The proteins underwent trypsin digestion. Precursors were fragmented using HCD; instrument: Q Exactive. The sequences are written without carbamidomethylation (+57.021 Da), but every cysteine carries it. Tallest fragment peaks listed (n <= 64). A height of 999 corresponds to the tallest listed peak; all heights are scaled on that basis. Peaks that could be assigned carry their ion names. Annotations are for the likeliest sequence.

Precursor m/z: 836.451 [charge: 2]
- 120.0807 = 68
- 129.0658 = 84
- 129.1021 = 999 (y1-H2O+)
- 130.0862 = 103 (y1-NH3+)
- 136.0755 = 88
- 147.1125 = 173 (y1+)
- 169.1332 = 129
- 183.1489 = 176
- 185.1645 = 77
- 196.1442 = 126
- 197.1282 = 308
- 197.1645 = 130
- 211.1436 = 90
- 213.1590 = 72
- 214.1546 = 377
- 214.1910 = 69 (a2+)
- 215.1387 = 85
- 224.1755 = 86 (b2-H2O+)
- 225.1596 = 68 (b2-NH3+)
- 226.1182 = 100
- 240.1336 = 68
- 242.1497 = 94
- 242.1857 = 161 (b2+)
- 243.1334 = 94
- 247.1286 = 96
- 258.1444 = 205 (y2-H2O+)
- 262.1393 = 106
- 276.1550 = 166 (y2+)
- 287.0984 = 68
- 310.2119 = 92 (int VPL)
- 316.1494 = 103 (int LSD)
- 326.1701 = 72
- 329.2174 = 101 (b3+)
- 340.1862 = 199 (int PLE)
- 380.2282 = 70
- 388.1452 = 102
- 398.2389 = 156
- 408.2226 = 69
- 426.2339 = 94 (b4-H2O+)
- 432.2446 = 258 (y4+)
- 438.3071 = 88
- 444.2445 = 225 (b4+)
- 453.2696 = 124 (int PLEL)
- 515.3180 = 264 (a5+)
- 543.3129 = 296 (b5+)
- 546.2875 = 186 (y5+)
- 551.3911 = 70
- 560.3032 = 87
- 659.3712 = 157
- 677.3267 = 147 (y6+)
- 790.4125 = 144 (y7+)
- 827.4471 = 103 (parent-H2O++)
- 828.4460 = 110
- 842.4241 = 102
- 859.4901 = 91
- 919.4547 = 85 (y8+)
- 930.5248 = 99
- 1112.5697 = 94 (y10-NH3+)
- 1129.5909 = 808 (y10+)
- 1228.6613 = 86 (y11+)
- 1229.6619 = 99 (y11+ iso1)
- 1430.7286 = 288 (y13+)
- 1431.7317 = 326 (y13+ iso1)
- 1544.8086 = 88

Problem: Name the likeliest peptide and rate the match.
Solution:
- KLSDVPLELMNGVEK | near certain

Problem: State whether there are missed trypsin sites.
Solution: 1, after K1.

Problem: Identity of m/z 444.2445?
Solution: The ion observed at m/z 444.2445 is b4+. It represents the first 4 residues (KLSD), charge 1+.

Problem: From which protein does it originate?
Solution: Phospho-2-dehydro-3-deoxyheptonate aldolase (Cthe_1795, A3DGD7, Acetivibrio thermocellus), residues 47 to 61.

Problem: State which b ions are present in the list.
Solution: b2, b3, b4 and b5.